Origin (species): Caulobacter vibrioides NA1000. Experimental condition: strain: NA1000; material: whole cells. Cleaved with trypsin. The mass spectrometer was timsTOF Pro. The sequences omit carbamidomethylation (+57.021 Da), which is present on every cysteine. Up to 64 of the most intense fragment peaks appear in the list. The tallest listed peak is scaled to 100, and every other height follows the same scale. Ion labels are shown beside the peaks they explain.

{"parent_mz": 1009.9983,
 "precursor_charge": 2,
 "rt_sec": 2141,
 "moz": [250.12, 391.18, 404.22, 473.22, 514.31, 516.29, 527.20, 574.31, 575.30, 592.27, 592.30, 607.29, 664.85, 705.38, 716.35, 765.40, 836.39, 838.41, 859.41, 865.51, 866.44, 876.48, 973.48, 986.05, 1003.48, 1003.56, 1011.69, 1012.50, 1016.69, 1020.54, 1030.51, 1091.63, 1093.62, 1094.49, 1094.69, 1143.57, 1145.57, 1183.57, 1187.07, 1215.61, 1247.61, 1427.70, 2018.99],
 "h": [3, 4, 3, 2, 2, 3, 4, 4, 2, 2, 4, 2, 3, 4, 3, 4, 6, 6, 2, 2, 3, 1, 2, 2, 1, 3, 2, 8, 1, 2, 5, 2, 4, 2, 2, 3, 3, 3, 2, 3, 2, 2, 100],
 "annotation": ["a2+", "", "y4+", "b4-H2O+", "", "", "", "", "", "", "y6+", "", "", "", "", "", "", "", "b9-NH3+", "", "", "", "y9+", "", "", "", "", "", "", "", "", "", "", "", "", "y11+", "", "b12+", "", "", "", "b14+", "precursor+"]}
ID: YNVNGGSIAIGHPFGMTGAR
Conf.: 0.90
Molecular formula: C88H135N27O26S
Precursor mass error: +1.4 ppm
Bond coverage: 5 of 19
Protein match: acetyl-CoA C-acyltransferase (CCNA_03575, A0A0H3CFB3)
Position in protein: 340-359
Organism: Caulobacter vibrioides